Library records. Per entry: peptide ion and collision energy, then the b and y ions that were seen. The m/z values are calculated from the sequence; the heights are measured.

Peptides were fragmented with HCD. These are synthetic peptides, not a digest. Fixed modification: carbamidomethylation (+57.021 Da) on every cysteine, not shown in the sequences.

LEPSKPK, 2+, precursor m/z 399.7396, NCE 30
(147.113,55) "y1"; (243.134,11) "b2"; (244.166,28) "y2"; (278.676,18) "y5^2"; (343.198,15) "y6^2";
(372.261,5) "y3"; (459.293,8) "y4"; (556.345,100) "y5"; (685.388,13) "y6"

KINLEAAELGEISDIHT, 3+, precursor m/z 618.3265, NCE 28
(120.066,2) "y1"; (129.066,1) "y2^2"; (242.186,1) "b2"; (257.124,46) "y2"; (286.637,3) "y5^2";
(299.682,1) "b5^2"; (335.200,6) "b6^2"; (343.179,12) "y6^2"; (356.229,2) "b3"; (370.208,23) "y3";
(370.719,6) "b7^2"; (407.701,1) "y7^2"; (435.240,13) "b8^2"; (436.211,2) "y8^2"; (469.313,5) "b4";
(485.235,19) "y4"; (491.782,6) "b9^2"; (492.753,7) "y9^2"; (520.293,8) "b10^2"; (557.275,1) "y10^2";
(572.267,89) "y5"; (584.814,5) "b11^2"; (598.356,11) "b5"; (669.393,22) "b6"; (684.872,2) "b13^2";
(685.352,51) "y6"; (740.430,30) "b7"; (814.394,18) "y7"; (869.473,100) "b8"; (871.416,65) "y8";
(982.557,14) "b9"; (984.500,8) "y9"; (1039.578,13) "b10"; (1113.542,1) "y10"; (1168.621,21) "b11"

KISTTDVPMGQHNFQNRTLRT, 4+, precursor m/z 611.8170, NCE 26
(120.066,16) "y1"; (216.138,4) "y5^3"; (242.186,8) "b2"; (329.218,4) "b3"; (421.735,3) "b8^2";
(429.562,4) "y10^3"; (491.255,7) "y12^3"; (567.286,77) "y14^3"; (575.310,16) "y9^2"; (579.795,5) "b11^2";
(600.309,27) "y15^3"; (643.839,19) "y10^2"; (646.341,23) "b6"; (672.334,11) "y17^3"; (705.346,4) "b13^2";
(706.017,5) "y18^3"; (707.869,8) "y11^2"; (735.027,27) "y19^3"; (736.379,34) "y12^2"; (745.409,21) "b7";
(772.722,10) "y20^3"; (801.900,20) "y13^2"; (850.426,100) "y14^2"; (899.960,4) "y15^2"; (957.474,11) "y16^2";
(1007.997,7) "y17^2"

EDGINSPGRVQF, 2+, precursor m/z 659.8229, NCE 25
(166.086,10) "y1"; (245.077,5) "b2"; (294.145,10) "y2"; (302.098,26) "b3"; (352.198,3) "y6^2";
(393.213,3) "y3"; (415.182,12) "b4"; (452.735,3) "y8^2"; (513.254,3) "b10^2"; (529.225,6) "b5";
(549.314,2) "y4"; (577.283,13) "b11^2"; (606.336,5) "y5"; (616.257,8) "b6"; (703.389,100) "y6";
(790.421,56) "y7"; (904.464,86) "y8"; (926.433,9) "b9"; (1017.548,4) "y9"; (1025.501,16) "b10";
(1074.569,8) "y10"; (1153.560,3) "b11"

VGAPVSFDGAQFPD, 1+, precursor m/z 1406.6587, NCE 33
(228.134,21) "b3"; (231.098,93) "y2"; (325.187,100) "b4"; (378.166,33) "y3"; (424.255,32) "b5";
(511.287,21) "b6"; (658.356,24) "b7"; (773.383,38) "b8"; (830.404,14) "b9"; (901.441,45) "b10";
(1029.500,34) "b11"; (1176.568,17) "b12"

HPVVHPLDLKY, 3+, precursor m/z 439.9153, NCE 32
(182.081,100) "y1"; (217.132,2) "b4^2"; (235.119,39) "b2"; (285.661,10) "b5^2"; (310.176,30) "y2";
(334.187,17) "b3"; (374.716,25) "y6^2"; (390.729,5) "b7^2"; (423.260,13) "y3"; (433.256,87) "b4";
(443.245,2) "y7^2"; (448.243,65) "b8^2"; (492.779,2) "y8^2"; (504.785,4) "b9^2"; (538.287,16) "y4";
(542.313,20) "y9^2"; (568.832,6) "b10^2"; (570.315,50) "b5"; (590.840,6) "y10^2"; (651.371,12) "y5";
(748.424,19) "y6"; (885.483,3) "y7"; (895.478,4) "b8"; (984.551,3) "y8"; (1008.562,3) "b9"

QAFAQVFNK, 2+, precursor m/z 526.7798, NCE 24
(147.113,21) "y1"; (200.103,49) "b2"; (261.156,38) "y2"; (318.179,4) "y5^2"; (347.171,29) "b3";
(353.698,10) "y6^2"; (408.224,69) "y3"; (418.208,14) "b4"; (427.232,45) "y7^2"; (462.751,2) "y8^2";
(507.293,87) "y4"; (546.267,4) "b5"; (635.351,76) "y5"; (645.336,5) "b6"; (706.388,80) "y6";
(792.404,3) "b7"; (853.457,100) "y7"; (906.447,4) "b8"; (924.494,16) "y8"

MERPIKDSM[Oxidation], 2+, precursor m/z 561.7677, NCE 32
(166.053,97) "y1"; (253.085,75) "y2"; (261.090,14) "b2"; (368.112,13) "y3"; (417.191,60) "b3";
(431.726,22) "y7^2"; (435.729,64) "b7^2"; (479.245,57) "b8^2"; (496.207,24) "y4"; (627.328,62) "b5";
(706.344,28) "y6"; (755.423,83) "b6"; (862.445,5) "y7"; (870.450,100) "b7"; (957.482,33) "b8";
(991.488,8) "y8"

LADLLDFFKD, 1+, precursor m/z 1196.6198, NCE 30
(185.128,6) "b2"; (262.140,48) "y2"; (300.155,100) "b3"; (409.208,25) "y3"; (413.239,59) "b4";
(526.324,18) "b5"; (556.277,41) "y4"; (641.350,38) "b6"; (671.304,36) "y5"; (784.388,15) "y6";
(788.419,24) "b7"; (897.472,19) "y7"; (935.487,7) "b8"; (1012.499,7) "y8"; (1063.582,3) "b9";
(1083.536,3) "y9"

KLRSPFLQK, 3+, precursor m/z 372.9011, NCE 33
(147.113,100) "y1"; (199.647,2) "b3^2"; (275.171,32) "y2"; (291.690,16) "b5^2"; (316.692,6) "y5^2";
(365.224,59) "b6^2"; (388.255,41) "y3"; (398.287,7) "b3"; (421.766,32) "b7^2"; (438.259,15) "y7^2";
(485.319,7) "b4"; (485.795,7) "b8^2"; (494.801,96) "y8^2"; (535.324,24) "y4"; (582.372,3) "b5";
(632.377,15) "y5"; (719.409,5) "y6"; (729.441,67) "b6"

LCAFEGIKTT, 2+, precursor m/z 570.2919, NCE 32
(120.066,11) "y1"; (221.113,21) "y2"; (274.122,100) "b2"; (345.159,45) "b3"; (349.208,76) "y3";
(462.292,6) "y4"; (492.228,4) "b4"; (513.750,7) "y9^2"; (519.314,28) "y5"; (648.356,28) "y6";
(678.292,16) "b6"; (791.376,6) "b7"; (795.425,43) "y7"; (866.462,85) "y8"; (1020.518,2) "b9";
(1026.492,32) "y9"

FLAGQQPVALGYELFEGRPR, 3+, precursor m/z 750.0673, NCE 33
(175.119,13) "y1"; (261.160,35) "b2"; (272.172,10) "y2"; (332.197,7) "b3"; (485.294,6) "y4";
(517.277,3) "b5"; (612.312,8) "y10^2"; (614.337,2) "y5"; (645.336,4) "b6"; (668.854,6) "y11^2";
(704.373,10) "y12^2"; (753.907,5) "y13^2"; (761.405,3) "y6"; (802.433,100) "y14^2"; (866.462,24) "y15^2";
(874.489,5) "y7"; (930.492,8) "y16^2"; (959.003,27) "y17^2"; (994.521,55) "y18^2"; (1166.595,4) "y9";
(1223.617,4) "y10"